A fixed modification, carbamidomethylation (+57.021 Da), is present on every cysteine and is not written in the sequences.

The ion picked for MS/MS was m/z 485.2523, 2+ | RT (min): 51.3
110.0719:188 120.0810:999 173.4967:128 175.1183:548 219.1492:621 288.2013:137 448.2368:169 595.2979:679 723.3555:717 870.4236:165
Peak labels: 120.0810 is imm F, 175.1183 is y1+, 219.1492 is a2+, 288.2013 is y2+, 595.2979 is y4+, 723.3555 is y5+, 870.4236 is y6+
Proposed sequence: VFQFCLR
Reliability: 0.99
Mods: only the fixed ones | Chemical formula: C45H68N12O10S | Monoisotopic mass: 968.4902 Da | Precursor error: -0.2 ppm | Backbone bonds with an ion: 5 of 6 | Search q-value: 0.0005 | Organism: Homo sapiens | Observed mass: 968.490 Da | Stretches of unproven order: F4-C5

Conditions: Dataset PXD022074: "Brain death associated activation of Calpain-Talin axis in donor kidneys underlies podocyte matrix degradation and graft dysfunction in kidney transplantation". Taxon: Homo sapiens. Sample details: run type: fraction series; material: kidney cortex biopsy, pooled; fraction: gel slice 09. Enzyme used for proteolysis: trypsin. Mass spectrometer: Q Exactive HF.